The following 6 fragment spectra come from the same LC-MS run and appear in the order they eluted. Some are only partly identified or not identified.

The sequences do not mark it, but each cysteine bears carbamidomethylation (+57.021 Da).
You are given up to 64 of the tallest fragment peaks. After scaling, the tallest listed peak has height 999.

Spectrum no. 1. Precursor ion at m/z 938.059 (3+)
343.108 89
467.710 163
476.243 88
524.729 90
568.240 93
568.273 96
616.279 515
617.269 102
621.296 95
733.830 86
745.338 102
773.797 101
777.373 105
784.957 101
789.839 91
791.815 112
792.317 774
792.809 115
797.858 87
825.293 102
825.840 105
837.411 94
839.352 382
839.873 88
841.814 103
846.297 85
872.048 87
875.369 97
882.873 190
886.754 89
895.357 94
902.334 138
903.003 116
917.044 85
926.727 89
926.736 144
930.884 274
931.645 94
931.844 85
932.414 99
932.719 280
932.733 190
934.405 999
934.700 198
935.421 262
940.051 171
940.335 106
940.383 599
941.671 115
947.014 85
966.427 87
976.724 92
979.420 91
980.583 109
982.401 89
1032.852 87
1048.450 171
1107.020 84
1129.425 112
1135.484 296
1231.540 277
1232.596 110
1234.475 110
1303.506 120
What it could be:
* RGPNYTSGY(ph)GTNSELSNPSETESER | 30%
* RGPNY(ph)TSGYGTNSELSNPSETESER | 20%
Fragment matches under the best match: 934.405 y8, 616.279 y11-NH3++, 839.352 b15++, 1135.484 y10, 1231.540 y11-NH3, 930.884 b17-H2O++, 882.873 b16++, 1048.450 y9, 467.710 y8++, 1234.475 b11, 773.797 b14-H2O++, 621.296 y5, 568.240 y10++, 789.839 y14++, 979.420 b18-H2O++, 524.729 y9++

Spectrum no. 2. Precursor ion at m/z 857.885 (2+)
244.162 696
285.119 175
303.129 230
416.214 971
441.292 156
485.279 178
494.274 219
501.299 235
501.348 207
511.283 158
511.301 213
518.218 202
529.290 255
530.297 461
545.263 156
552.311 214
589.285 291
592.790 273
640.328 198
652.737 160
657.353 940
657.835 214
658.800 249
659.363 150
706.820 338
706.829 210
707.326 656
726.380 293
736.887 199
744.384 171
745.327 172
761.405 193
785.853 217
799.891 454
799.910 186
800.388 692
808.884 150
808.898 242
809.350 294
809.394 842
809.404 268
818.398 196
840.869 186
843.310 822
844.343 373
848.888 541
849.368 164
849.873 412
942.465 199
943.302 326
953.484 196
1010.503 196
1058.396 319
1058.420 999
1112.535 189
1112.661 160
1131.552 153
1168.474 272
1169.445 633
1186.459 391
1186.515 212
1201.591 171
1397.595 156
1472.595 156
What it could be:
* SGSALLQSQS(ph)STEDPK | 50%
* SGSALLQSQSS(ph)TEDPK | 35%
* SGSALLQSQSST(ph)EDPK | 10%
Fragment matches under the best match: 416.214 b5, 657.353 b7, 843.310 y7, 244.162 y2, 1169.445 y10-NH3, 848.888 p-H2O++, 1186.459 y10, 706.820 y12++, 1058.396 y9, 726.380 b8-H2O, 589.285 y5, 1168.474 y10-H2O, 809.404 p-H3PO4++ iso1, 529.290 b6, 808.898 p-H3PO4++, 501.299 a6, 303.129 b4, 785.853 y14++, 657.835 y12-H3PO4++, 640.328 b7-NH3, 285.119 b4-H2O, 745.327 y7-H3PO4, 744.384 b8, 1201.591 y11-H3PO4, 849.368 p-NH3++, 511.283 b6-H2O

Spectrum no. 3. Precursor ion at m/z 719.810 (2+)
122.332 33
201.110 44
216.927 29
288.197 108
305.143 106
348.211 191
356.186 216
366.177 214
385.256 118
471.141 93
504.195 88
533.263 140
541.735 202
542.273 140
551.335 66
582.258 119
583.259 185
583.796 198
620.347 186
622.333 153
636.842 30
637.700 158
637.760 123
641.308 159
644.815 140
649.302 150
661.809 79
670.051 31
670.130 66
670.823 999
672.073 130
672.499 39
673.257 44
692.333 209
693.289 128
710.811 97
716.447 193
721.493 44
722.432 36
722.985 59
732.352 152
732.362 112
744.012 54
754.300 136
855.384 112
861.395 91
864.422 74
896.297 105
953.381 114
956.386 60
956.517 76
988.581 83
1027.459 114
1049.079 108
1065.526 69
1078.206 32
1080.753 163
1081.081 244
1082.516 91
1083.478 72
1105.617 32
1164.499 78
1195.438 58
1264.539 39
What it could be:
* SSTPLHS(ph)PS(ph)PIR | 90%
Theoretical neutral mass: 1437.6055 Da
Order not fixed by the main ion series: P4-L5, H6-S7, P8-S9, P10-R12
Fragment matches: 670.823 p-H3PO4++, 692.333 b7-H3PO4, 583.796 y10-H3PO4++, 649.302 y5, 533.263 y9-H3PO4++, 582.258 y9++, 385.256 y3, 953.381 y7, 855.384 y7-H3PO4, 710.811 p-H2O++, 1065.526 y9-H3PO4, 551.335 y5-H3PO4, 956.386 b9-H3PO4, 1264.539 y10

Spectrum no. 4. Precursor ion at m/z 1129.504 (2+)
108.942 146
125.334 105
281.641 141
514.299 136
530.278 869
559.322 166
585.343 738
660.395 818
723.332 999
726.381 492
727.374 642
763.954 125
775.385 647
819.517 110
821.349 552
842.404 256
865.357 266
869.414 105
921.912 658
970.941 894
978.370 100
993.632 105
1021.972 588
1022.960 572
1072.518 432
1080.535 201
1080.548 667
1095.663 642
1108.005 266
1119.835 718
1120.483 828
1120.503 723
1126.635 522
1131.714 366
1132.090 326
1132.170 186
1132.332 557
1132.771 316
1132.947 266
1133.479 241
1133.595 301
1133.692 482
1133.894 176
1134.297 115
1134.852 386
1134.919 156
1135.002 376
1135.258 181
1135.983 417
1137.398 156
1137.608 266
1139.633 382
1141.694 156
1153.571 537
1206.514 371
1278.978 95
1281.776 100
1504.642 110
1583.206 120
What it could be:
* DTTVISHSPNTSY(ph)DTALEAR | 70%
* DTTVISHS(ph)PNTSYDTALEAR | 20%
Fragment matches under the best match: 970.941 y17++, 530.278 b5, 1120.503 p-H2O++, 775.385 y7, 821.349 y14++, 1153.571 b11, 1206.514 y10, 1080.535 p-H3PO4++, 559.322 y5, 1504.642 y13

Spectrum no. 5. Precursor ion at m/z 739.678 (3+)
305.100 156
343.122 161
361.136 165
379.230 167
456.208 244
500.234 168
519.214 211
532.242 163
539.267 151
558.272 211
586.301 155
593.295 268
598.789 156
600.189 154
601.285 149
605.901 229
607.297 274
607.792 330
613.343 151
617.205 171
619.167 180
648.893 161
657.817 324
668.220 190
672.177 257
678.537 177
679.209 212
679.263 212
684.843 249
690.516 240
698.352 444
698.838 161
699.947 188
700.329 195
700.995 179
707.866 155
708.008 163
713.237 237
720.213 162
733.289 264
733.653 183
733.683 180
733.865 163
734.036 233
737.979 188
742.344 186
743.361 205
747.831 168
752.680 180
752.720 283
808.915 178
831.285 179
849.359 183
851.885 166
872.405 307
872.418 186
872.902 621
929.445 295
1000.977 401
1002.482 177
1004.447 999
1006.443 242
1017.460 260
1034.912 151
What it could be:
* TDGSISGDRQPVTVADY(ph)ISR | 90%
Theoretical neutral mass: 2216.0111 Da
Order not fixed by the main ion series: T1-D2, G3-S4, S6-Q10, P11-V12, V14-R20
Fragment matches: 1004.447 y8, 872.902 y15++ iso1, 698.352 b14-H2O++, 1000.977 y18++, 657.817 b13++, 872.405 y15++, 607.297 b12++, 1017.460 b10, 456.208 b5-H2O, 733.683 p-H2O+++, 500.234 b10-H2O++, 361.136 b4, 733.865 b15-H2O++, 343.122 b4-H2O, 698.838 b14-NH3++

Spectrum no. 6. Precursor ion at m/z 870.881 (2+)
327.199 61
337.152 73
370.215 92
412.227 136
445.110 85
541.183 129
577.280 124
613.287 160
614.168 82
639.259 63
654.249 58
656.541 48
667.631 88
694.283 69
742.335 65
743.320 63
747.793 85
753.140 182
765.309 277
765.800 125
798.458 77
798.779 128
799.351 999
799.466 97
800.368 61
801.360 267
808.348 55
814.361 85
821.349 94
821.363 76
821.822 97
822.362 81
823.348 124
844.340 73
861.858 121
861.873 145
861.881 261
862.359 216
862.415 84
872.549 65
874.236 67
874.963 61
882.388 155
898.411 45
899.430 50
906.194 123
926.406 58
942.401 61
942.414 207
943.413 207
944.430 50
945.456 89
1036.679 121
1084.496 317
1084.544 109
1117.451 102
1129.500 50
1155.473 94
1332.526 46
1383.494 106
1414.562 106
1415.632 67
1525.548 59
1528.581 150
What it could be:
* VLNSY(ph)WVGEDSTYK | 95%
Theoretical neutral mass: 1739.7444 Da
Order not fixed by the main ion series: S4-Y5, D10-K14
Fragment matches: 799.351 y7, 1084.496 y9, 862.359 p-NH3++, 942.414 b7, 943.413 b7 iso1, 613.287 y5, 1528.581 y12, 861.873 p-H2O++, 1414.562 y11, 821.349 y13++, 445.110 NSY(ph) internal, 742.335 y6, 639.259 b5-H2O, 327.199 b3, 898.411 y8

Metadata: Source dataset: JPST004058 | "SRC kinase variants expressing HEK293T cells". The sample derives from Homo sapiens. Sample details: strain: HEK293T; material: cell lysate; extract: TiO2 phosphopeptide enrichment. The enzyme used for digestion was trypsin.